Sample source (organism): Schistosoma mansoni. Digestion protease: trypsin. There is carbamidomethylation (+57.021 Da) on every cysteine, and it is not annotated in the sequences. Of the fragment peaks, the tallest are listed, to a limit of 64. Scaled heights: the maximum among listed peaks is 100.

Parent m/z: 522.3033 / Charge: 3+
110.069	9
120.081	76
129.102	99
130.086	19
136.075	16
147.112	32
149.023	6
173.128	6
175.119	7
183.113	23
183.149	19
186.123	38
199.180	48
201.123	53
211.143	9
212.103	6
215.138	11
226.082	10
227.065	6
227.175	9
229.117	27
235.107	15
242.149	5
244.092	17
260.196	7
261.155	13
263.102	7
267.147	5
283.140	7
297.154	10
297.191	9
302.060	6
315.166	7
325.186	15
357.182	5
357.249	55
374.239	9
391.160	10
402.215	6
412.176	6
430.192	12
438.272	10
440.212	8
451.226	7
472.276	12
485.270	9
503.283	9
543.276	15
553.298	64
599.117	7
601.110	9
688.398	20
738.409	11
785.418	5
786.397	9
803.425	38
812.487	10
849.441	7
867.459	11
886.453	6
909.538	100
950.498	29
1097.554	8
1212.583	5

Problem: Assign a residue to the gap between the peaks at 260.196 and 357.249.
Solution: The separation is 97.053, consistent with proline (P) at residue mass 97.053.

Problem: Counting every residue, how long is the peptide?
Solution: 15 residues in total.

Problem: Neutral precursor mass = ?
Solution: Take the m/z, subtract 1.00728, multiply what remains by 3, and you get 1563.888 Da.

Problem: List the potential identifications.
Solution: LDIEGKPGGLLDPIK - secure, 99%

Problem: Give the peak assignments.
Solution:
- 909.538: y9
- 129.102: y1-H2O
- 553.298: int PGGLLD
- 357.249: y3
- 201.123: a2
- 147.112: y1
- 229.117: b2
- 130.086: y1-NH3
- 325.186: int PGGL
- 472.276: y4
- 867.459: b9
- 812.487: y8
- 297.154: int EGK-H2O
- 438.272: int PGGLL
- 849.441: b9-H2O
- 315.166: int EGK
- 260.196: y2
- 212.103: int PGG

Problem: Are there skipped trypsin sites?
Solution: It has none.

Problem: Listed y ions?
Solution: y1, y2, y3, y4, y8 and y9.

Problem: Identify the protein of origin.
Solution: Cytochrome c oxidase polypeptide VIIc (A0A3Q0KU78), residues 33 to 47.